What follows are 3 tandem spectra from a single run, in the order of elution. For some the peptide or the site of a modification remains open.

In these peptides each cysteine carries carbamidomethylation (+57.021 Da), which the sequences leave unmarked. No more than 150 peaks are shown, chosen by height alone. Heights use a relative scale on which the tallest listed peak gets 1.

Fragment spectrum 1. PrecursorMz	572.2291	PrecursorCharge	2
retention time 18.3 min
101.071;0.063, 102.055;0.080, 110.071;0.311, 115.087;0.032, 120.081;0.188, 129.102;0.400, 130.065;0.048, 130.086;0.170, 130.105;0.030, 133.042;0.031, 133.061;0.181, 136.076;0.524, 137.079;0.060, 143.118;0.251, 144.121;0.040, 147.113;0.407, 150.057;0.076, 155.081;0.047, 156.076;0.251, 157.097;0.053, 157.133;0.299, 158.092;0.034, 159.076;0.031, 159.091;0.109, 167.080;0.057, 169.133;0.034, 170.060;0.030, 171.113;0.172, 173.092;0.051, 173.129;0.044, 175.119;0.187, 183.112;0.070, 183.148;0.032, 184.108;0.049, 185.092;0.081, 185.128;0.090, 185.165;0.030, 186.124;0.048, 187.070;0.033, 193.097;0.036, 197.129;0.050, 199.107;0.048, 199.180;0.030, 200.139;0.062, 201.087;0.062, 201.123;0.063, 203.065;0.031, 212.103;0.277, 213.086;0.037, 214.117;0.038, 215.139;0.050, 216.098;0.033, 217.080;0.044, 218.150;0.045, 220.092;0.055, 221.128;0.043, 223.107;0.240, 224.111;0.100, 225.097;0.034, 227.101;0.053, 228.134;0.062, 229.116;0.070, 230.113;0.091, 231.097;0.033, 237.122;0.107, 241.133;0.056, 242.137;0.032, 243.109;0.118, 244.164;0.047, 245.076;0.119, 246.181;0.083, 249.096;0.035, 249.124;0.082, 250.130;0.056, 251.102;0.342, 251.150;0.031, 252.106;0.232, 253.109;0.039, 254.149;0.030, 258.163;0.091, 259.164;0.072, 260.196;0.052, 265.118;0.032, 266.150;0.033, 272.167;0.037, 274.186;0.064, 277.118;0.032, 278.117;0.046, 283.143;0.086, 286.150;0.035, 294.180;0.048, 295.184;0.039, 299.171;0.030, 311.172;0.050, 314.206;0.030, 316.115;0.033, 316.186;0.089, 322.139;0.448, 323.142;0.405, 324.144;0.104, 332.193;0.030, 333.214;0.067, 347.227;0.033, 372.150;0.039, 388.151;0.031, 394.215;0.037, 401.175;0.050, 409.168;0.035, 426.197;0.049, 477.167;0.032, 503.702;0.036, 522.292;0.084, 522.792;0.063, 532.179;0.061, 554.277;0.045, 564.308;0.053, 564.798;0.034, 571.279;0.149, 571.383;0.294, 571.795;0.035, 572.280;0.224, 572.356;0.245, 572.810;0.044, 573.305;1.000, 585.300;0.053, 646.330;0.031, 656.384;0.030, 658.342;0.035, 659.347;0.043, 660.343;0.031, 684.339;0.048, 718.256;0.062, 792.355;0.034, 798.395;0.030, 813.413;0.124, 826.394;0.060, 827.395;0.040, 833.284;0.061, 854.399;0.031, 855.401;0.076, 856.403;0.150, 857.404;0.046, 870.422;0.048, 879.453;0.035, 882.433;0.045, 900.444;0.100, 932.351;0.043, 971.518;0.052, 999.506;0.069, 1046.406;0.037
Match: unidentified
Precursor neutral mass: 1142.444 Da

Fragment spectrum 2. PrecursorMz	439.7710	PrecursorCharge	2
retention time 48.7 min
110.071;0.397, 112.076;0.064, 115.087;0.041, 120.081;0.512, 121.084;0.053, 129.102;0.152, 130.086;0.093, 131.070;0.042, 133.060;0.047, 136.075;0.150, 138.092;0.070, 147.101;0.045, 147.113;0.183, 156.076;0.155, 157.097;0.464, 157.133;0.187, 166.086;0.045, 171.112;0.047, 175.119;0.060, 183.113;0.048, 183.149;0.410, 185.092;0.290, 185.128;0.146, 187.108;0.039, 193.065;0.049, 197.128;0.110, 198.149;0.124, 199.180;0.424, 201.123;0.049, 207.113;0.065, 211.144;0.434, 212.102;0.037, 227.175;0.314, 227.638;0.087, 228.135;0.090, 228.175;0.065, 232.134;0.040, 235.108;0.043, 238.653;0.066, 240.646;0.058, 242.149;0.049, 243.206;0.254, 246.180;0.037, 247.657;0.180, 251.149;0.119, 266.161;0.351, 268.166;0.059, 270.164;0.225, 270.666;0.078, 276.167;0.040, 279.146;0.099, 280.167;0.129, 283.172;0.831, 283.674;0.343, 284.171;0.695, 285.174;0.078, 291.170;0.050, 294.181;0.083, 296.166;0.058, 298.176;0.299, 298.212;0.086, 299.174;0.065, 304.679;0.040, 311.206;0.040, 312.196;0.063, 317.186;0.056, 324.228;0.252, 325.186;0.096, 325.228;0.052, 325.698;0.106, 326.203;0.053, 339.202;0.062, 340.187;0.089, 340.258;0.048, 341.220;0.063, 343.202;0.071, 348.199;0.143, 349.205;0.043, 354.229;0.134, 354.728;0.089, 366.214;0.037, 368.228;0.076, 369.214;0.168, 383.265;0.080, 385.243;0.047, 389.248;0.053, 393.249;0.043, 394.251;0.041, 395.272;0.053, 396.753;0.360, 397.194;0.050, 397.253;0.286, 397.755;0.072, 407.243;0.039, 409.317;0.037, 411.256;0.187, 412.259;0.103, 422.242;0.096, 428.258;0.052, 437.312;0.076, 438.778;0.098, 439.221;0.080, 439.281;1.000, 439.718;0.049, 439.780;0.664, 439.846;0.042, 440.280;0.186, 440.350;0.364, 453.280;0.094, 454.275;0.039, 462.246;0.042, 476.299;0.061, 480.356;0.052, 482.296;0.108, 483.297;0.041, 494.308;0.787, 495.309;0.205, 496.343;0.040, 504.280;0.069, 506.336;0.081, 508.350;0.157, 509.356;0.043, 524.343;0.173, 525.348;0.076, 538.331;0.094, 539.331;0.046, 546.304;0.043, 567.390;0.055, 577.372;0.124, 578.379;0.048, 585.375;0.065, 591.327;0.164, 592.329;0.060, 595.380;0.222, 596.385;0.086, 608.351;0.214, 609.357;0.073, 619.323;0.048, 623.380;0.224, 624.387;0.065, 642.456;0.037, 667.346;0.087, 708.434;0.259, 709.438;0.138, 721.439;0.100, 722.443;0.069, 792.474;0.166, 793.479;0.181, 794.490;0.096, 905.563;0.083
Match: none found
Precursor neutral mass: 877.527 Da
Seems to contain ions of: SPLLLALNPIHK, charge 3, m/z 439.27; its peaks: 147.11: y1 | 185.09: b2 | 284.17: y2 | 298.18: b3 | 397.25: y3 | 494.31: y4 | 524.34: b5 | 595.38: b6 | 608.35: y5 | 721.44: y6 | 792.47: y7

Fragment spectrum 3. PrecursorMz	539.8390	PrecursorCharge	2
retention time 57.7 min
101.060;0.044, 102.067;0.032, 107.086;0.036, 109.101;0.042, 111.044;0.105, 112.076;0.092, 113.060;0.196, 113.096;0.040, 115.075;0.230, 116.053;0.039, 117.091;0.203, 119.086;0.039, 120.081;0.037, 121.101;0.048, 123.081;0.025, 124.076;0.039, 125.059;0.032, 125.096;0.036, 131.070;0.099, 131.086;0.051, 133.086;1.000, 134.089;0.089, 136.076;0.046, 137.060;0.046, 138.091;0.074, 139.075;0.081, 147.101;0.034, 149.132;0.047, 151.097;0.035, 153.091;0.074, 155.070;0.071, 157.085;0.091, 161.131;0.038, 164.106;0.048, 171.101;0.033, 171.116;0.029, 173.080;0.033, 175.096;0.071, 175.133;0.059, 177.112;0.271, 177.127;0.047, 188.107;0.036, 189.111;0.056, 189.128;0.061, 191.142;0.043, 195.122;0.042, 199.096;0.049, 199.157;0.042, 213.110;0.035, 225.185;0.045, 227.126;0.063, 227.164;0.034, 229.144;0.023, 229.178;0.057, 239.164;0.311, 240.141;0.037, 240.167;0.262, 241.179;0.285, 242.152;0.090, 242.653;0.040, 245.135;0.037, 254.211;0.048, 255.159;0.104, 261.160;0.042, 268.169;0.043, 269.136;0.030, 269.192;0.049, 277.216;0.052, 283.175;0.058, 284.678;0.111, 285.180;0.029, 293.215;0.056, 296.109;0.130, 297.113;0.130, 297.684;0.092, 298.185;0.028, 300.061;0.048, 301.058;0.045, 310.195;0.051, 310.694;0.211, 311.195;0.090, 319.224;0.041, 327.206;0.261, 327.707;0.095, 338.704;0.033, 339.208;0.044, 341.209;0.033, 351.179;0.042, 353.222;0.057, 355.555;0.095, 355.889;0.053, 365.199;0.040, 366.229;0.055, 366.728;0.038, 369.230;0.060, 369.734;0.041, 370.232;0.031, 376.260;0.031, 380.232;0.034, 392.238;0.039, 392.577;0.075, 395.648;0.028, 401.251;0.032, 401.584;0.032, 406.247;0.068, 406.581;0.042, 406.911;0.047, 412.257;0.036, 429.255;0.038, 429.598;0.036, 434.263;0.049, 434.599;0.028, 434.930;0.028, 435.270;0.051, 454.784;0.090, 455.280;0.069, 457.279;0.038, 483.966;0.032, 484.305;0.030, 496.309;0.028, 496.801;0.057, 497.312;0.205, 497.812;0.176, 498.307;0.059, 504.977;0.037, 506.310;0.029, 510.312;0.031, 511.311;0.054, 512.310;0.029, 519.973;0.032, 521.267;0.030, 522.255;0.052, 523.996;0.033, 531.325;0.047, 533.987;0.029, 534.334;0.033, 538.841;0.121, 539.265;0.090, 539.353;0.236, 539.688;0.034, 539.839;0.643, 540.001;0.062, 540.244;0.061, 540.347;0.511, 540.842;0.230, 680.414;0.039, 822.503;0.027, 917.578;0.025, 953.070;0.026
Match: unidentified
Precursor neutral mass: 1077.663 Da

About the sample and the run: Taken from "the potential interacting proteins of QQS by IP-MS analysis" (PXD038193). The biological material was derived from Arabidopsis thaliana. The study looks for proteins that interact with QQS in Arabidopsis anthers at flower stages 12-15. Anthers from plants overexpressing tagged QQS (35S:QQS-Flag or 35S:QQS-GFP) and from wild type were immunoprecipitated with anti-FLAG or anti-GFP and analysed by MS. Wild type serves as the background control for each tag. Anthers at flower stages 12-15 were collected; proteins were immunoprecipitated via the FLAG or GFP tag and analysed by LC-MS/MS on an LTQ instrument. Experimental condition: material: anthers; time: flower stage 12-15; genotype: QQS overexpression (35S:QQS-GFP); extract: anti-GFP immunoprecipitation. Peptides were produced with trypsin as the protease. Instrument: LTQ (fragmentation by HCD).